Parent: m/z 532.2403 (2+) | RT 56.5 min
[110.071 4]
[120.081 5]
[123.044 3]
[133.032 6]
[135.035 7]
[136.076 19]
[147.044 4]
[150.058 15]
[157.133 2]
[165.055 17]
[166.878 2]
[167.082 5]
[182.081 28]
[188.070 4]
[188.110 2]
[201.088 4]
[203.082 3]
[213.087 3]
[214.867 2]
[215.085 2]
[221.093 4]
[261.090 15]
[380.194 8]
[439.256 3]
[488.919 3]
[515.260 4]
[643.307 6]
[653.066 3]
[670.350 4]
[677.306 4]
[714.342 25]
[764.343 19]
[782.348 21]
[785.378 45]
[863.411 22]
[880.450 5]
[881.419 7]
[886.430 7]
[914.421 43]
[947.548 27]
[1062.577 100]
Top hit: DERELAAEM
Estimated confidence: 98%
Next best: none found
Mods: none; Elemental formula: C42H70N12O18S; Monoisotopic mass: 1062.4652 Da; Matched intensity: 30%; Backbone bonds with an ion: 4 of 8; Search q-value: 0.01; Source protein: Splicing factor 3B subunit 3 (SF3B3, Q15393); Species: Homo sapiens; Precursor neutral mass: 1062.466 Da; Order not shown by the fragments: D1-L5
Annotation:
mz,ion
150.058,y1
261.090,y2-H2O
643.307,b5
714.342,b6
785.378,b7
886.430,a8
914.421,b8

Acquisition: The sample was taken from Homo sapiens. Experimental condition: material: primary tumor tissue (large intestine); clinical group: colorectal adenocarcinoma; extract: HLA class I peptides (W6/32 immunoprecipitation). These peptides were analyzed without prior protease digestion. The peptides were measured on Orbitrap Ascend.